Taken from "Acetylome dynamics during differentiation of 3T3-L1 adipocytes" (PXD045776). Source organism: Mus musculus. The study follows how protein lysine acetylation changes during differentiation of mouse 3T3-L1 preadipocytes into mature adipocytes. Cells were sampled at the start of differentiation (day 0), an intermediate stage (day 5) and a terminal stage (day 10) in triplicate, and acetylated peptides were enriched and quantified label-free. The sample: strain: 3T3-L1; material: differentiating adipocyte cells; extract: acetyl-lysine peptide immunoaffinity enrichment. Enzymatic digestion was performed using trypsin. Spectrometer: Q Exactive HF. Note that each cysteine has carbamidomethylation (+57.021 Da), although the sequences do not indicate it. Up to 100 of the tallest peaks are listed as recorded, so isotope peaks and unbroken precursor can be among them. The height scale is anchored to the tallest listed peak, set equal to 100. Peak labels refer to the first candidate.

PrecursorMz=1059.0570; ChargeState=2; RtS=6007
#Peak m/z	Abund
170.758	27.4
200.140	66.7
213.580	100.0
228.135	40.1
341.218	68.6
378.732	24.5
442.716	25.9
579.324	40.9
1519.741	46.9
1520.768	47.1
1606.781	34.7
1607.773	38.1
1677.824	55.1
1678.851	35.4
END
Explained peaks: 579.324 y5, 1519.741 y13, 1606.781 y14 +S, 1677.824 y15 +A, 228.135 b2 +NI, 341.218 b3 +L, 1520.768 b14-H2O, 200.140 a2, 1607.773 y14 isotope
Suggested sequence: NILVASPECVK[Acetyl]LGDFGLSR
Confidence: 0.90
Mods: acetylation on K11
From protein: Protein-tyrosine kinase 2-beta (Ptk2b, Q9QVP9)
Protein positions: 554-572
Precursor neutral mass: 2116.099 Da